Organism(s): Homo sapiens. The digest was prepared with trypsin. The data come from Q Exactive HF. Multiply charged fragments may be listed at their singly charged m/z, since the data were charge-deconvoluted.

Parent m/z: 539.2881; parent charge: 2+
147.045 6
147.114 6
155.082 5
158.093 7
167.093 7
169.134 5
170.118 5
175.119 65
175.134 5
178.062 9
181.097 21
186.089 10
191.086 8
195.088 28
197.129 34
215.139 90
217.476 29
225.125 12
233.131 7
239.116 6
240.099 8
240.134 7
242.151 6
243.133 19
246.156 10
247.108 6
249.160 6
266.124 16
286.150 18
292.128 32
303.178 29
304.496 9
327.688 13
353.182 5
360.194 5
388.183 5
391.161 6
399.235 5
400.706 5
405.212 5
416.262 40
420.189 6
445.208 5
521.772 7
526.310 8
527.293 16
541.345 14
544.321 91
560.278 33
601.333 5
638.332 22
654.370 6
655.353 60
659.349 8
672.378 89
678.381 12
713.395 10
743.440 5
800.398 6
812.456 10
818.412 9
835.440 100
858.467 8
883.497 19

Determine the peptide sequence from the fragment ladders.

The precursor's neutral mass is 1076.562 Da, given m/z 539.2881 and charge 2+.

y series, read from the C-terminus, beginning at water plus a proton (19.018):
y1 175.119: +156.101 = R
y2 303.178: +128.059 = Q
y3 416.262: +113.084 = L/I
y4 544.321: +128.059 = Q
y5 672.378: +128.057 = Q
y6 835.440: +163.062 = Y
The gap from the last y ion to the whole peptide (MH+) is 242.13, which corresponds to a mass that would fit E + L/I, or K + N

Reading, N- to C-terminus: [242.13]YQQLQR (unresolved stretches are given as masses). Any L could be I.

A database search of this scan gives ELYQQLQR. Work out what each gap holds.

242.13 Da is EL, whose residues add up to 242.127.
Calculated mass 1076.561 Da; observed 1076.562 Da.

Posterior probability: 99%
Assigned peaks: y1-NH3 (158.09), y1 (175.12), a2 (215.14), b2-H2O (225.13), int QL (242.15), b2 (243.13), y2-NH3 (286.15), int YQ (292.13), y2 (303.18), b3-H2O (388.18), y3-NH3 (399.24), int LYQ (405.21), y3 (416.26), int YQQ (420.19), y4-H2O (526.31), y4-NH3 (527.29), y4 (544.32), y5-NH3 (655.35), y5 (672.38), y6-NH3 (818.41), y6 (835.44)